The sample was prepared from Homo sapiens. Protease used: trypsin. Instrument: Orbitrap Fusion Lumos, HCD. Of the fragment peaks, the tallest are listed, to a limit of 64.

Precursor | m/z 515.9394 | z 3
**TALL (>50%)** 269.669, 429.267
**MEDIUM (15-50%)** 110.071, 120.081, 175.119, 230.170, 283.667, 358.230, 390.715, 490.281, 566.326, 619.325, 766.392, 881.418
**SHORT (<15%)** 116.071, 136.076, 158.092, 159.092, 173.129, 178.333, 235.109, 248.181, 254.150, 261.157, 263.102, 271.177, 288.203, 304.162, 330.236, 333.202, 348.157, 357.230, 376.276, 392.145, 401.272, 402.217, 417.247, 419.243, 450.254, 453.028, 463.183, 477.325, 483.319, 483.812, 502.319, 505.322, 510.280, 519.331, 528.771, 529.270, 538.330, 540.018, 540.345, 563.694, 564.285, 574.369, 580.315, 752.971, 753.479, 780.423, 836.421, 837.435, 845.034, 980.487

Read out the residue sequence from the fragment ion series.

Precursor (3+) at m/z 515.9394: neutral mass 1544.796 Da.

With water plus a proton (19.018) as the starting point, the y ladder from the C-terminus reads:
y1 175.119: +156.101 = R
y2 288.203: +113.084 = L/I
y3 419.243: +131.040 = M
y4 490.281: +71.038 = A
y5 619.325: +129.044 = E
y6 766.392: +147.067 = F
y7 881.418: +115.026 = D
y8 980.487: +99.069 = V
Last y -> MH+ (whole peptide): 565.32 = an unread stretch

Reading the b ions from the N-terminus, with a proton (1.007) as the start:
b1 358.230: +357.223 = Q with the terminal +229.16
b2 429.267: +71.037 = A
b3 566.326: +137.059 = H
b5 780.423: +214.097 = a gap that may be D + V (this step gives no order)

The spectrum is assigned to (+229.16)-QAHVDFEAMLR, calculated mass 1544.797 Da. These steps cannot tell L from I.

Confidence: secure
Peak labels:
ion	m/z
immonium H	110.071
immonium F	120.081
y1-NH3	158.092
y1	175.119
cleaved tag	230.170
internal DF-CO	235.109
internal DF	263.102
y2-NH3	271.177
b3^2	283.667
y2	288.203
a1	330.236
b4^2	333.202
internal FEA	348.157
b1	358.230
b5^2	390.715
internal DFE	392.145
a2	401.272
y3-NH3	402.217
y3	419.243
b2	429.267
internal DFEA	463.183
y4	490.281
b7^2	528.771
a3	538.330
b8^2	564.285
b3	566.326
y5	619.325
y6	766.392
b5	780.423
y7	881.418
y8	980.487